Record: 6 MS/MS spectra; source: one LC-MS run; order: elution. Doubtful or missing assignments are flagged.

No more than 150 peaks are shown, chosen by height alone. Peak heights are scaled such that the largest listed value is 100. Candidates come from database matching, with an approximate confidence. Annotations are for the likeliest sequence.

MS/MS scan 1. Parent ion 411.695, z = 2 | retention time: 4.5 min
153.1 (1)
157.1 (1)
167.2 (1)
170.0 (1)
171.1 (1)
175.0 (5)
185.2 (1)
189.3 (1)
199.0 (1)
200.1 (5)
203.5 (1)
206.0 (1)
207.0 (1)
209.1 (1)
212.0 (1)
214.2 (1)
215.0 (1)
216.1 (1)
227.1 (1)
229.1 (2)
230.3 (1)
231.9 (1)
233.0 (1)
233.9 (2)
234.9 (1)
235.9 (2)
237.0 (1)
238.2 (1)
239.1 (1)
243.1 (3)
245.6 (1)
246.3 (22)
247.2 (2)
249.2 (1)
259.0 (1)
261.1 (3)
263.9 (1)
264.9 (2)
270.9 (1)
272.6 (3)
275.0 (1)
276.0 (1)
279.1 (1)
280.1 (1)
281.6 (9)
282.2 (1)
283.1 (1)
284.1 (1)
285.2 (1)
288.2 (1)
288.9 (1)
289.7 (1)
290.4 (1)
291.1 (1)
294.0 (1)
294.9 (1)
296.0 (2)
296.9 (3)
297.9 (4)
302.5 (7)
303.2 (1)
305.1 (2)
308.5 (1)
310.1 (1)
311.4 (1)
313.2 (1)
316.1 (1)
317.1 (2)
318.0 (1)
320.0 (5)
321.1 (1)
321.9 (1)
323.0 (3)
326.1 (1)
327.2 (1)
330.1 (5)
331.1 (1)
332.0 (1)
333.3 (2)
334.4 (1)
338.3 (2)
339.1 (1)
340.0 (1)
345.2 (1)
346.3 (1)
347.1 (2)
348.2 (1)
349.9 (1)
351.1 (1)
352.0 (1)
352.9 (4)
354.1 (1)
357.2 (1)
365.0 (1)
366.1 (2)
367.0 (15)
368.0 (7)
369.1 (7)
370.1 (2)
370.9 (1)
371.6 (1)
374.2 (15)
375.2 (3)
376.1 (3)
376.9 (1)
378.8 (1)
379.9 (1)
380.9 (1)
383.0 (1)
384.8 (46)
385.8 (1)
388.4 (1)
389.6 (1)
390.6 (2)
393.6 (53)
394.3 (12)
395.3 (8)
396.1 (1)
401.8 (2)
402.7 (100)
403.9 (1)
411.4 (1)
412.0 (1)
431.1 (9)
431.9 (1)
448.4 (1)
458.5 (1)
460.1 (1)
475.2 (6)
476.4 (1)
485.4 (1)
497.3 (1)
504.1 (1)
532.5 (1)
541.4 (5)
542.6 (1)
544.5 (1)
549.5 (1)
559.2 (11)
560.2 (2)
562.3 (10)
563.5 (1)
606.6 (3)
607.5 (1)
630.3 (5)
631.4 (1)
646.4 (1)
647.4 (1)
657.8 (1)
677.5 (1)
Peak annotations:
y1 +R: 175.0
y2 +A: 246.3
y3 +Q: 374.2
y4 +T: 475.2
y5 +S: 562.3
y5++: 281.6
b2 +EM: 261.1
b2-H2O: 243.1
b3-H2O: 330.1
b4-H2O: 431.1
b5-H2O: 559.2
b6-H2O: 630.3
prec-H2O++: 402.7
y3 13C: 375.2
b4-H2O 13C: 431.9
y4 13C: 476.4
y5 13C: 563.5
b6-H2O 13C: 631.4
Possible peptides:
- EMSTQAR (0.95)
Residues whose order the peaks leave open: E1-M2

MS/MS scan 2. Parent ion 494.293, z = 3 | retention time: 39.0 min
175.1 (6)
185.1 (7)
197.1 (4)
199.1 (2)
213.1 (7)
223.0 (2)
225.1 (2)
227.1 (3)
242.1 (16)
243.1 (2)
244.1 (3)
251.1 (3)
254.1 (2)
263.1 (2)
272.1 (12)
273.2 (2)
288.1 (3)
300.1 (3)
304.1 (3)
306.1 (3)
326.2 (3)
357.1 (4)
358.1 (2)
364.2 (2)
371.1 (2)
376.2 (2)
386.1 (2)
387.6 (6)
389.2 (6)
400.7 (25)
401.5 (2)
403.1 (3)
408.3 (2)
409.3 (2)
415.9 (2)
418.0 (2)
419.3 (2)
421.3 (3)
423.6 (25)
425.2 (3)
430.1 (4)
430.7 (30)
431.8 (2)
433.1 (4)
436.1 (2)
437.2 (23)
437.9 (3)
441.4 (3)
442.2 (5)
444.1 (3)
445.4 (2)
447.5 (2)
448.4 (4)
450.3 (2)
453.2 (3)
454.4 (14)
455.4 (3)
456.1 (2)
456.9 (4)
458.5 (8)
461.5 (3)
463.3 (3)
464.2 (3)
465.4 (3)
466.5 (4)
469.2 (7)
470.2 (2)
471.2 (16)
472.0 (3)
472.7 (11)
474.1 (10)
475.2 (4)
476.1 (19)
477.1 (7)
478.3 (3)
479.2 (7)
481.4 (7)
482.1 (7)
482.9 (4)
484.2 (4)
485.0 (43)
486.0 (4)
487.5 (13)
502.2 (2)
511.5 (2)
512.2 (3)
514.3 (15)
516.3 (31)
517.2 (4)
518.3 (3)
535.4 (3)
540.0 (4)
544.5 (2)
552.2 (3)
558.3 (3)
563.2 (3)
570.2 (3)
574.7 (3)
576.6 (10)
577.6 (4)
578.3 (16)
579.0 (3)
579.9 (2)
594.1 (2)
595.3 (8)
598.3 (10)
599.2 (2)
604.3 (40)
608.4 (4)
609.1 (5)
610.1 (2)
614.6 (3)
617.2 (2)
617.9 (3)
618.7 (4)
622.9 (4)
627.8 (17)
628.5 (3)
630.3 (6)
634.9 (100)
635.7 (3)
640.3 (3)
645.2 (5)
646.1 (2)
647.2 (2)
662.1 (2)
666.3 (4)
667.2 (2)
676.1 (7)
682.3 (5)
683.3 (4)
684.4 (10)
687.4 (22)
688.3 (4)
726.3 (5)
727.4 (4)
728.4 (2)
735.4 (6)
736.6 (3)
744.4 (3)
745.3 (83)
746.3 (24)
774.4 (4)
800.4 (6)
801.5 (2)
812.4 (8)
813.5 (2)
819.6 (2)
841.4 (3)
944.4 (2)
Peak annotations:
y1 +R: 175.1
y10++: 514.3
y11++ +Q: 578.3
y12++ +L: 634.9
y13++ +V: 684.4
b2 +LV: 213.1
b3 +L: 326.2
b4 +Q: 454.4
b6 +GE: 640.3
b10++: 471.2
b4-NH3: 437.2
b4 13C: 455.4
Possible peptides:
- LVLQGEGAATPLRR (0.95)
Residues whose order the peaks leave open: G5-E6, G7-T10, P11-R13

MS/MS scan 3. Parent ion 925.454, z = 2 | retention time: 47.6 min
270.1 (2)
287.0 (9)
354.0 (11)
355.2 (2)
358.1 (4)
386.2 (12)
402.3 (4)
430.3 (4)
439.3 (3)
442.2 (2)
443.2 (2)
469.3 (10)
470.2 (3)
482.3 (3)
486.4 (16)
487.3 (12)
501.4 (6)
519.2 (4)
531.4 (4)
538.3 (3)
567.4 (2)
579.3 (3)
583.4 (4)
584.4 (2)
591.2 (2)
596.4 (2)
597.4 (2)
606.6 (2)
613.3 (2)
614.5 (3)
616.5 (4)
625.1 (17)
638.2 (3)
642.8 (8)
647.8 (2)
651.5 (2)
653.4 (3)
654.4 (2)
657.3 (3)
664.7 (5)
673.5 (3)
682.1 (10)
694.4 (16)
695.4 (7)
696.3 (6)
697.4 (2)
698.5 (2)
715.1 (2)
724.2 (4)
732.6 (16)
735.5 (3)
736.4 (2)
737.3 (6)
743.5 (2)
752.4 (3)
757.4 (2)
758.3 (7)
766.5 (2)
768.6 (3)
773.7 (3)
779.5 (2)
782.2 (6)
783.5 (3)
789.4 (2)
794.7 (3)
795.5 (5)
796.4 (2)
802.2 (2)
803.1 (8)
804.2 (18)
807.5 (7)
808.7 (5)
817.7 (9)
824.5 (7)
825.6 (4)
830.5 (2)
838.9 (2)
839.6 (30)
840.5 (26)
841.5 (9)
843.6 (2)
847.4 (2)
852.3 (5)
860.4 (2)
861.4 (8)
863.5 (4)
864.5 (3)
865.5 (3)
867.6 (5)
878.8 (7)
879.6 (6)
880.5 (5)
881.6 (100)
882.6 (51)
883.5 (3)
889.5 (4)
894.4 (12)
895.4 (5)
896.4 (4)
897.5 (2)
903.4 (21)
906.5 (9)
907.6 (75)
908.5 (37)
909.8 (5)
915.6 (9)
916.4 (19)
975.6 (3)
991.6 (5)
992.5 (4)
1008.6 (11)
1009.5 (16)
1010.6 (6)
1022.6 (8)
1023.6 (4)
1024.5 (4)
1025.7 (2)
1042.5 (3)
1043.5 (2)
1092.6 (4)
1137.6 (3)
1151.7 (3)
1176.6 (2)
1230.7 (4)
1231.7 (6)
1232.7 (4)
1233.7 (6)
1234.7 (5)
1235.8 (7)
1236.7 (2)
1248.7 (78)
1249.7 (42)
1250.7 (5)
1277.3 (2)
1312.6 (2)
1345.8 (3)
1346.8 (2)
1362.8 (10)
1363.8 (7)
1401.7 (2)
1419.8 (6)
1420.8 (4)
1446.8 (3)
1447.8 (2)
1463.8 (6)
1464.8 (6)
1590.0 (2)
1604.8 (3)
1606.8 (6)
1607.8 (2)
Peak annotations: none made
Possible peptides: unassigned

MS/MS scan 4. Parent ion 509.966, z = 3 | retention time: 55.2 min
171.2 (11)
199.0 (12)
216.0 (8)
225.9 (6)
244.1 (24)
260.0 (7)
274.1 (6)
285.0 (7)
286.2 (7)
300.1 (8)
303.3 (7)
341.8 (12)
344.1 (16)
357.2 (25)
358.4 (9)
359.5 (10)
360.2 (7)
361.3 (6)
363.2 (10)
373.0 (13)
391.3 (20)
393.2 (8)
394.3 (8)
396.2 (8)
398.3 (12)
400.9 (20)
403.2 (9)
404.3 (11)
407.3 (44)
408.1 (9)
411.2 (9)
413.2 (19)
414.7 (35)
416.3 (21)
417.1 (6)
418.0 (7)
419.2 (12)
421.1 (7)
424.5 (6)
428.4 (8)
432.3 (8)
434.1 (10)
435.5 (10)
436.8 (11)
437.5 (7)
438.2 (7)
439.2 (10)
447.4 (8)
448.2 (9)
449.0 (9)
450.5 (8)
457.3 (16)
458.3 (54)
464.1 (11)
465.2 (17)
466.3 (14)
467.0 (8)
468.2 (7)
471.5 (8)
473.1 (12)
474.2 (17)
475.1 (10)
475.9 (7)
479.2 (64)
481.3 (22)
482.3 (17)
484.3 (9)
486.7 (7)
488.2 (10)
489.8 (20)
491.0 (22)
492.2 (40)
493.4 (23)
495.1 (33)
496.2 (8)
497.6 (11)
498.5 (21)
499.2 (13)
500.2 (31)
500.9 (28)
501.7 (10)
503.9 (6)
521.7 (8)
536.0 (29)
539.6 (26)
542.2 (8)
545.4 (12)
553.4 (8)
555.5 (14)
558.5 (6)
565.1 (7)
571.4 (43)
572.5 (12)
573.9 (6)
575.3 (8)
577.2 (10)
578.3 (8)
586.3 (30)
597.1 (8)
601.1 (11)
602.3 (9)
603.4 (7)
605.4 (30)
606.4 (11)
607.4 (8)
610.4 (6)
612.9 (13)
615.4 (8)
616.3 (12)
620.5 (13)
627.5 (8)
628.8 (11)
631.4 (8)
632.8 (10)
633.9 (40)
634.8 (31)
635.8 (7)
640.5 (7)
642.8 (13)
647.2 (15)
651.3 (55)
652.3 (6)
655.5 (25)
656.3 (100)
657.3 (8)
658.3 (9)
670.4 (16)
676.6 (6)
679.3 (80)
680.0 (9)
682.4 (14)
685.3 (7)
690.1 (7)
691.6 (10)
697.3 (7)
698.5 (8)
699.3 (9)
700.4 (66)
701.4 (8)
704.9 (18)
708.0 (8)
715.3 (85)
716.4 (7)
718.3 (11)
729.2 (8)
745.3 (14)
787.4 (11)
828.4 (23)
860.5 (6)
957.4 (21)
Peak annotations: none made
Possible peptides: none found

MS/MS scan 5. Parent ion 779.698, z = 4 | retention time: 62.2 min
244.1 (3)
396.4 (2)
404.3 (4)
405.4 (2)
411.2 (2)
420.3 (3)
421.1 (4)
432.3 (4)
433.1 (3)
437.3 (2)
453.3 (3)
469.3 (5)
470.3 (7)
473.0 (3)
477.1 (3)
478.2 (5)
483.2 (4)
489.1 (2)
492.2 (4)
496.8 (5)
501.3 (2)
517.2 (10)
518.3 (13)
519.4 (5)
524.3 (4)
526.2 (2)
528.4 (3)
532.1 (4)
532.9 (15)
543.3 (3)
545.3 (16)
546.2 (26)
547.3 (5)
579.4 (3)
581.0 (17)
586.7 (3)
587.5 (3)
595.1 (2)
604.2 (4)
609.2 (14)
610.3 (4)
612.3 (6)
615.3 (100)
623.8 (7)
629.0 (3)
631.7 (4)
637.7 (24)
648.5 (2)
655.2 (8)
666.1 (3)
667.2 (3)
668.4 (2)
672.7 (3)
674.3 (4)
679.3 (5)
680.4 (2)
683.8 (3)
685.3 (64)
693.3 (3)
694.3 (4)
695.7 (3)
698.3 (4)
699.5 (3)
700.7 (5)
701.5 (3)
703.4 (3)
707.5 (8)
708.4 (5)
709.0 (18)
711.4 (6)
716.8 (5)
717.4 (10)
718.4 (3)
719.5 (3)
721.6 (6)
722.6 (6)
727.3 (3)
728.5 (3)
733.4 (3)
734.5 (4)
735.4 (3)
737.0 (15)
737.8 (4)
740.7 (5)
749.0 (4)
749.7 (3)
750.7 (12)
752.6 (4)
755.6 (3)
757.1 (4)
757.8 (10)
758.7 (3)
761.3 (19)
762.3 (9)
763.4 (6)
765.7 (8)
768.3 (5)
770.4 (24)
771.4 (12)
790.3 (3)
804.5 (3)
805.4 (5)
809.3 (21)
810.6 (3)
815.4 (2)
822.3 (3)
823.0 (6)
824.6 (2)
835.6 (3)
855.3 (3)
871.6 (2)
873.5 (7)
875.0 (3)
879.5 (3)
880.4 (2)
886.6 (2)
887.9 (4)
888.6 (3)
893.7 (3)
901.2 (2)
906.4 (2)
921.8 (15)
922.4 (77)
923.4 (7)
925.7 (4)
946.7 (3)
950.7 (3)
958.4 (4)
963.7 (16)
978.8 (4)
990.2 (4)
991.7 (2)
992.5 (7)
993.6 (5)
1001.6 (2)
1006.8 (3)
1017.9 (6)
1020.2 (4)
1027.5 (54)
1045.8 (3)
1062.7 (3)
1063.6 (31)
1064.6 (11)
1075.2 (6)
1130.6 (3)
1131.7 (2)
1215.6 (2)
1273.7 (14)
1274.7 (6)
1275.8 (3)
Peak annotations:
y13++: 737.0
y15++ +GS: 809.3
y17++ +PE: 922.4
y17+++: 615.3
y19++ +PL: 1027.5
y19+++: 685.3
y20+++ +A: 709.0
y27+++: 963.7
b9: 992.5
b10 +A: 1063.6
b11++ +P: 581.0
b12 +L: 1273.7
b12++: 637.7
b14++ +PE: 750.7
b7 or y7-H2O: 765.7
b15-H2O++ or b15-NH3++: 770.4
b9 13C: 993.6
b10 13C: 1064.6
b12 13C: 1274.7
Possible peptides:
- VEILRGPNIAPLPEGSPPPERIEGPVLIR (0.90)
Residues whose order the peaks leave open: V1-E2, I3-I9, P13-E14, G15-S16, P17-R29

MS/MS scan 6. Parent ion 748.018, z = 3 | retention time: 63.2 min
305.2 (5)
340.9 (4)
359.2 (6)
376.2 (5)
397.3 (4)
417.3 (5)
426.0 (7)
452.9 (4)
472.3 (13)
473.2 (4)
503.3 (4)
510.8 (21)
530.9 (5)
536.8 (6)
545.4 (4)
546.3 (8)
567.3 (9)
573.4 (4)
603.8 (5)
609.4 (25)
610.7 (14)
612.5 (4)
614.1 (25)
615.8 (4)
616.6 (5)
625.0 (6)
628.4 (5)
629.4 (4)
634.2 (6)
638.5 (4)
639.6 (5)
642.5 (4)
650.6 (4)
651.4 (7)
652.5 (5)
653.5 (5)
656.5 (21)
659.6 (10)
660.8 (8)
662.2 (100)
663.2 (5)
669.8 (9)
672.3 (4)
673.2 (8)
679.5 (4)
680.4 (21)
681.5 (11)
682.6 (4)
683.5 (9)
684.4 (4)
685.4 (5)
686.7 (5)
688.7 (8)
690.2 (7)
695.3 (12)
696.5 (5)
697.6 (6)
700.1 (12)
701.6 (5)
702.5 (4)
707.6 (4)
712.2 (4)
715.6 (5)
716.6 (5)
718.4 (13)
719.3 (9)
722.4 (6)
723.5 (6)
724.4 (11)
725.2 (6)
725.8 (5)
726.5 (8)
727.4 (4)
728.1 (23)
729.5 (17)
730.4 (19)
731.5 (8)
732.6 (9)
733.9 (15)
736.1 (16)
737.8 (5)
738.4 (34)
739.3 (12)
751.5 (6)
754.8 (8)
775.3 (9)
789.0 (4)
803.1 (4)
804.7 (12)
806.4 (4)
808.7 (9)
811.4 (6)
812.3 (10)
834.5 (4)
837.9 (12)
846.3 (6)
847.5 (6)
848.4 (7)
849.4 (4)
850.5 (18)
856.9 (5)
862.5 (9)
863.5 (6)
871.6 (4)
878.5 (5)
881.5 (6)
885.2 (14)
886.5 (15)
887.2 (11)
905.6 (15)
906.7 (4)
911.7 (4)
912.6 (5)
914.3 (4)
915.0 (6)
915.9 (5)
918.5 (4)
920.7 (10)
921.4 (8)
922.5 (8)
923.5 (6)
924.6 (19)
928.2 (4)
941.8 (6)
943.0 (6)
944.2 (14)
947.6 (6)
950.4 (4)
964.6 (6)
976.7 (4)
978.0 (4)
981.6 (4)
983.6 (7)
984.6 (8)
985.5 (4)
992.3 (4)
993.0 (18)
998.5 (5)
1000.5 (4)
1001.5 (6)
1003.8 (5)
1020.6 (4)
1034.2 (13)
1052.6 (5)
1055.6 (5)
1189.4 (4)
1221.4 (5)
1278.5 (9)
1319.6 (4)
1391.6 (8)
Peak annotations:
y7: 887.2
y11++: 718.4
b7: 944.2
b14++: 885.2
b11-H2O++: 733.9
Possible peptides:
- HHEHHEHHHHEQVGWLR (0.35)

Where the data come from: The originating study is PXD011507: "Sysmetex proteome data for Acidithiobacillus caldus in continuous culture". Taxon: Acidithiobacillus caldus. Reference proteome of the acidophilic sulfur-oxidising bacterium Acidithiobacillus caldus grown axenically in continuous culture, part of a biomining project studying planktonic and biofilm cells of single and mixed acidophile cultures on chalcopyrite. Sample details: strain: DSM 8584; genome: GCF_000175575.2; setting: axenic continuous culture, 38 °C; medium: Mackintosh basal salt medium with 5 mM potassium tetrathionate, pH 2.0. Protease: trypsin. Run on LTQ Orbitrap Elite, fragmented with CID. Expect fragment mass errors of up to 0.5 m/z.